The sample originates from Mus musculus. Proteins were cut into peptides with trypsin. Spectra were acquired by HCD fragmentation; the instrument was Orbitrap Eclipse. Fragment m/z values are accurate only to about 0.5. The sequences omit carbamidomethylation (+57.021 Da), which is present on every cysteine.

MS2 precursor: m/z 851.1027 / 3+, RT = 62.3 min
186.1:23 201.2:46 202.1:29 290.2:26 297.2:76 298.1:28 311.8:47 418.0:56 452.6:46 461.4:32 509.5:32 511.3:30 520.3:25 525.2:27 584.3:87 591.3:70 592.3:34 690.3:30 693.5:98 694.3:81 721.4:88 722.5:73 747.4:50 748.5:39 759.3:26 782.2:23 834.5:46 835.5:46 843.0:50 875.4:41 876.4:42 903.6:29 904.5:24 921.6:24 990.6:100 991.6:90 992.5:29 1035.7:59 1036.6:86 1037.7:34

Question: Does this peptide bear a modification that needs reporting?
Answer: None.

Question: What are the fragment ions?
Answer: y2 +DR at 290.2, y4 +TE at 520.3, y5 +A at 591.3, y6 +V at 690.3, y7 +G at 747.4, y8 +Q at 875.4, y9 +D at 990.6, y13²⁺ at 693.5, y14²⁺ +M at 759.3, b5 at 525.2, b6²⁺ +P at 311.8, b7 +V at 721.4, b8 +I at 834.5, b8²⁺ at 418.0, b9 +S at 921.6, b9²⁺ at 461.4, b10 +N at 1035.7, y5 isotope at 592.3

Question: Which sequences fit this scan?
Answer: RLPASPVISNMPAQVDQGVATEDR
Confidence: 99%

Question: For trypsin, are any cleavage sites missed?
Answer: Cleavage was missed after R1, for a total of 1.

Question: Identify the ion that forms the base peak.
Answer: What appears at m/z 990.6 is y9, namely the last 9 residues (DQGVATEDR), charge 1+.